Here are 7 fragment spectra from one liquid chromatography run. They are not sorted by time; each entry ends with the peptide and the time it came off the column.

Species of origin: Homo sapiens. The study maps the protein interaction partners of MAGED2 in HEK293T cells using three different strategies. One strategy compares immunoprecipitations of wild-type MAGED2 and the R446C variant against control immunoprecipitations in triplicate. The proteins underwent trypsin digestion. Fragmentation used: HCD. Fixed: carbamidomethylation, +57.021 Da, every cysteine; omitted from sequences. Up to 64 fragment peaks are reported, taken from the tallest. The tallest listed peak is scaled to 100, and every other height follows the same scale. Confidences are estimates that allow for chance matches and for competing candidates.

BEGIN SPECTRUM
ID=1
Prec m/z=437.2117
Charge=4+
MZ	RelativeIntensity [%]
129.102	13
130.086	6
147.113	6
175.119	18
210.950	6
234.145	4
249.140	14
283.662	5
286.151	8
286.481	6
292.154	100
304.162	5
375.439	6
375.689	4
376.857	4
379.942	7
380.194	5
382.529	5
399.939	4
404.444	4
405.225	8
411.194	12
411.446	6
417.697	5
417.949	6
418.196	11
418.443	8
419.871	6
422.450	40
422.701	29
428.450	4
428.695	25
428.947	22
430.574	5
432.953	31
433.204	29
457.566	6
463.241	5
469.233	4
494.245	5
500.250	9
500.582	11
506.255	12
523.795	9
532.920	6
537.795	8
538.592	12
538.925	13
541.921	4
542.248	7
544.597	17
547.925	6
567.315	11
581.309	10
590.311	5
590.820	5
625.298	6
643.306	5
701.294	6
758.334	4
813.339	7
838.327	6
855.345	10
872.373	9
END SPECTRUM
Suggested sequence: NDELERDERREER - very high, 99%
Interpreted peaks: y_1 175.119, y_2 304.162, y_3 433.204, y_5^3 249.140, y_6^3 292.154, y_8^3 382.529, y_10^3 463.241, y_11^3 506.255, y_11^4 379.942, y_12^3 544.597, b_7 872.373, y_2-H2O 286.151, b_7-NH3 855.345, parent-NH3^4 432.953, y_11^4+i 380.194
Retention time: 16.6 min

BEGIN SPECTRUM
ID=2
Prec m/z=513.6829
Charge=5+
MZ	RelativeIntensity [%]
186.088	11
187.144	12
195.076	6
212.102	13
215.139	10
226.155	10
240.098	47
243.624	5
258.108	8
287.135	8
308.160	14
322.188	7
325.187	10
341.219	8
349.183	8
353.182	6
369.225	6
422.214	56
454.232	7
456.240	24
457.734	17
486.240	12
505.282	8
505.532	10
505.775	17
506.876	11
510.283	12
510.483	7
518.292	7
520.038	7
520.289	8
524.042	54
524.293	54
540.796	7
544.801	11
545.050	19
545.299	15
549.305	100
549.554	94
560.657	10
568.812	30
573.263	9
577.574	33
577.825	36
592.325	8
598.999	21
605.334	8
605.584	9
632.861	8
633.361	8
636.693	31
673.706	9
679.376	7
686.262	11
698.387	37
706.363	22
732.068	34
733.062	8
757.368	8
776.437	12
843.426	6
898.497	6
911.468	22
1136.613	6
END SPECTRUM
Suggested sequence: EQITGQIDKSTVKPKPQLSHSSR - very high, 99%
Interpreted peaks: y_3 349.183, y_4 486.240, y_4^2 243.624, y_8 911.468, y_8^2 456.240, y_9^2 520.289, y_10 1136.613, y_10^2 568.812, y_11^2 632.861, y_14^2 776.437, y_15^3 560.657, y_16^3 598.999, y_17^3 636.693, y_18^3 679.376, y_19^3 698.387, y_20^3 732.068, b_2 258.108, b_2-H2O 240.098, b_3-H2O 353.182, b_4-H2O 454.232, TGQ internal 287.135, y_11^2+i 633.361
Retention time: 41.5 min

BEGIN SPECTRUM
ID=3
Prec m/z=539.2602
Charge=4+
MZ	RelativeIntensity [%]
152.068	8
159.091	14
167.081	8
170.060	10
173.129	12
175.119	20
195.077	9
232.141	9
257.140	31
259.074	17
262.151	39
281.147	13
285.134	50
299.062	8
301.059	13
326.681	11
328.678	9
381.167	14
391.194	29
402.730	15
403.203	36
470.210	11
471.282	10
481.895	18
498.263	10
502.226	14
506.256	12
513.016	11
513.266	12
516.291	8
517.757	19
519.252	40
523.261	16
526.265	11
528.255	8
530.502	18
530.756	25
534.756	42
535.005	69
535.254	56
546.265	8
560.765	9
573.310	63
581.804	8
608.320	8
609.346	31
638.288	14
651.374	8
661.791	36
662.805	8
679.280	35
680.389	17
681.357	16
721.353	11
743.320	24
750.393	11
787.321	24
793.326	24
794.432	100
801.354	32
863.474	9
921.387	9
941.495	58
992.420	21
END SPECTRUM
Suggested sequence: WRKPTYSDKAQNCQESR - very high, 99%
Interpreted peaks: y_1 175.119, y_2 262.151, y_3 391.194, y_4 519.252, y_5 679.280, y_6 793.326, y_7 921.387, y_8 992.420, y_9^2 560.765, y_11^2 661.791, y_12^2 743.320, b_3 471.282, b_8^2 517.757, b_9^2 581.804, b_11^2 681.357, y_4-NH3 502.226, b_5-H2O 651.374, b_5-NH3^2 326.681, b_10-H2O^2 608.320, parent-H2O^4 534.756, parent-NH3^4 535.005, immonium W 159.091, parent-NH3^4+i 535.254
Retention time: 25.5 min

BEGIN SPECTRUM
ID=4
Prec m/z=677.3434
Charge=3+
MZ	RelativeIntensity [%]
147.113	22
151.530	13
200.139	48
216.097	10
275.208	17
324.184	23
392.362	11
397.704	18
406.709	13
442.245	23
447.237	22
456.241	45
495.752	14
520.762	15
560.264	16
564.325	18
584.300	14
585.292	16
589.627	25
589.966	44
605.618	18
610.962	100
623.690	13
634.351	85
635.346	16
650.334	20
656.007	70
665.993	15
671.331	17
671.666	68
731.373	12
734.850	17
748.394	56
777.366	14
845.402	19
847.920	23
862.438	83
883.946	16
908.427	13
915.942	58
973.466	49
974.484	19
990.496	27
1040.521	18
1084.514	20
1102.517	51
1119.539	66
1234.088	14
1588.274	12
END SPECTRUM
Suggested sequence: AKHNLM[Oxidation]TVEQNNGSSQKK - very high, 99%
Interpreted peaks: y_1 147.113, y_2 275.208, y_6 634.351, y_7 748.394, y_8 862.438, y_9 990.496, y_9^2 495.752, y_10 1119.539, y_16^2 915.942, y_16^3 610.962, b_2 200.139, b_5 564.325, b_7^2 406.709, b_8^2 456.241, b_9 1040.521, b_9^2 520.762, y_7-NH3 731.373, y_9-NH3 973.466, y_10-NH3 1102.517, y_16-CH4SO^2 883.946, b_7-H2O^2 397.704, b_8-H2O^2 447.237, parent-CH4SO^3 656.007, parent-H2O^3 671.331, parent-NH3^3 671.666, SQ internal 216.097
Retention time: 13.5 min

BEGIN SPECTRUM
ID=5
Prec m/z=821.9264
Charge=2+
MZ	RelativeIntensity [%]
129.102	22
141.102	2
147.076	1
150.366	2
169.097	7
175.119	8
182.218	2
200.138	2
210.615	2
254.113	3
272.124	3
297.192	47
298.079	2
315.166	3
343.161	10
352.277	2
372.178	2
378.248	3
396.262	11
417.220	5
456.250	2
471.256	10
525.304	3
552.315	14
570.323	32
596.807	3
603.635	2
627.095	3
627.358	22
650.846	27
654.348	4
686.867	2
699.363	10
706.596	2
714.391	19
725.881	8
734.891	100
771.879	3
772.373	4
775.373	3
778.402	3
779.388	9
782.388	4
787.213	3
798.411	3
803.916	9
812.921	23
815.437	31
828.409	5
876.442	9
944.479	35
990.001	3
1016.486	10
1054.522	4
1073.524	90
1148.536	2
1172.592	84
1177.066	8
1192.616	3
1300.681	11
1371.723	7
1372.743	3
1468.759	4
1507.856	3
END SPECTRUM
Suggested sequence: SSPAKVEETSPLGNAR - very high, 99%
Interpreted peaks: y_1 175.119, y_4 417.220, y_6 627.358, y_7 714.391, y_8 815.437, y_9 944.479, y_10 1073.524, y_11 1172.592, y_12 1300.681, y_12^2 650.846, y_13 1371.723, y_14^2 734.891, y_15^2 778.402, b_3 272.124, b_4 343.161, b_5 471.256, b_6 570.323, b_7 699.363, b_8 828.409, b_10 1016.486, y_8-NH3 798.411, y_14-H2O^2 725.881, b_3-H2O 254.113, b_6-H2O 552.315, a_2 147.076, a_4 315.166, parent-H2O^2 812.921, PA-CO internal 141.102, PA internal 169.097, AK internal 200.138, PAK internal 297.192, PAKV internal 396.262, PAKVE internal 525.304, PAKVEE internal 654.348
Retention time: 42.6 min

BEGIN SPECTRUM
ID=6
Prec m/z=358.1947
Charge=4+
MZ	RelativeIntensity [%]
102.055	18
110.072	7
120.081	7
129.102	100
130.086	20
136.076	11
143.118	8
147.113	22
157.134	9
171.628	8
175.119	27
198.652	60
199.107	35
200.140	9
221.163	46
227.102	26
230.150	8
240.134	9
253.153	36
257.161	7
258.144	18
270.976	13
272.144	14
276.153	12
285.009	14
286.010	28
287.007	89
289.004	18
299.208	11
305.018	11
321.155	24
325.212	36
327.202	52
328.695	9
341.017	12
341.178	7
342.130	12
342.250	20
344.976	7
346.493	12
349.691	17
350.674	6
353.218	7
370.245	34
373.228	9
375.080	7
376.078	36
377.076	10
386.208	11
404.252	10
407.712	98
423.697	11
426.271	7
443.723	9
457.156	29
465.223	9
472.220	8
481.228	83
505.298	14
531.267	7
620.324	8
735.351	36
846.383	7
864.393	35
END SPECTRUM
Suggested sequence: AKGLVPEDDTKEK - very high, 99%
Interpreted peaks: y_1 147.113, y_2 276.153, y_3 404.252, y_4 505.298, y_4^2 253.153, y_5 620.324, y_6 735.351, y_7 864.393, y_8^2 481.228, y_8^3 321.155, b_2 200.140, b_3 257.161, b_4 370.245, y_1-H2O 129.102, y_1-NH3 130.086, y_2-H2O 258.144, y_7-H2O 846.383, y_7-H2O^2 423.697, y_8-H2O^2 472.220, b_3-NH3 240.134, b_3-H2O^2 120.081, b_4-NH3 353.218, a_4 342.250, KGL internal 299.208, PED internal 342.130, PEDD internal 457.156, immonium E 102.055
Retention time: 21.6 min

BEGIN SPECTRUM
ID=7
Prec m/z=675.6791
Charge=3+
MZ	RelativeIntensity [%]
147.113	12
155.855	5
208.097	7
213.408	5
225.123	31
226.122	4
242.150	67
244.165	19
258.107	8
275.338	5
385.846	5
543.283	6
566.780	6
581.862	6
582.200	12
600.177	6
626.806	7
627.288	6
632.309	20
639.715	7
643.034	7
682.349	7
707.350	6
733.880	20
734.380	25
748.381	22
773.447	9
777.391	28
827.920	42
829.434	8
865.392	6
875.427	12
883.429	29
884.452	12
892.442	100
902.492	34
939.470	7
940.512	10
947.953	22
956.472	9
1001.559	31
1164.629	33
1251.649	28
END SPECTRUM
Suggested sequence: LQETSSQSYVEEQKQLK - very high, 99%
Interpreted peaks: y_1 147.113, y_6 773.447, y_7 902.492, y_8 1001.559, y_9 1164.629, y_10 1251.649, y_12^2 733.880, y_13^2 777.391, y_14^2 827.920, y_15^2 892.442, y_16^2 956.472, b_2 242.150, b_15^2 883.429, y_16-NH3^2 947.953, b_2-NH3 225.123, QE internal 258.107, y_12^2+i 734.380
Retention time: 48.5 min